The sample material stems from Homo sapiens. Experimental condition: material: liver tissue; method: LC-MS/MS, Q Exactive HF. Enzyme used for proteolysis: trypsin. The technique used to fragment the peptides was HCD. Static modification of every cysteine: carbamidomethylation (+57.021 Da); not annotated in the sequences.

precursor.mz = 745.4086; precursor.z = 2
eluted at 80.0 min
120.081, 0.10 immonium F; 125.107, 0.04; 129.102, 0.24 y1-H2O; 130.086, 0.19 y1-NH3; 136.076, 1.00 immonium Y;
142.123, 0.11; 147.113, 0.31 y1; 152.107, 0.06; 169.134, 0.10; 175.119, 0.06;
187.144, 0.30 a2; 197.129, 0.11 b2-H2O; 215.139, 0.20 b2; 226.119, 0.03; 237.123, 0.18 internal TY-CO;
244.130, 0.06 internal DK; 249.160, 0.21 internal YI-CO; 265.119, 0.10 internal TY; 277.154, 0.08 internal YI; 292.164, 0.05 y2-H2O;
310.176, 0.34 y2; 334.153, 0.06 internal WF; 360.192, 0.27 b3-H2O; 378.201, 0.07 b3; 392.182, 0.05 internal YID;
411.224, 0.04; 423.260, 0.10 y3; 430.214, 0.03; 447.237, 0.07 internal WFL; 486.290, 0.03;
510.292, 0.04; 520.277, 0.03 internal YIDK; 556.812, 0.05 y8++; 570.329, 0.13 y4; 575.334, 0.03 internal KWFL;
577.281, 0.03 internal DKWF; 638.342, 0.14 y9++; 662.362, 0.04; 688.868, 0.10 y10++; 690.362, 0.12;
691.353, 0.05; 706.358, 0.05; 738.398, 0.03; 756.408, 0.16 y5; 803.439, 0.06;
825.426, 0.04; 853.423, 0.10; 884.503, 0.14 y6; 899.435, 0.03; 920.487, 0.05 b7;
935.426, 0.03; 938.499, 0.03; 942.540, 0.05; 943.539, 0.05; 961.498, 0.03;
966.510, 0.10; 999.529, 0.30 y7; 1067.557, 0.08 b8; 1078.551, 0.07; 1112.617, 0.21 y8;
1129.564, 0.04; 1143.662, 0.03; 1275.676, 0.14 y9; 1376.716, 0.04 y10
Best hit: LTYIDKWFLYK (confident)
Mods: none | Chemical formula: C76H108N14O17 | Calculated mass: 1488.8017 Da | Bond coverage: 10 of 10 | Protein: Carbamoyl-phosphate synthase [ammonia], mitochondrial (CPS1, P31327) | Protein's organism: Homo sapiens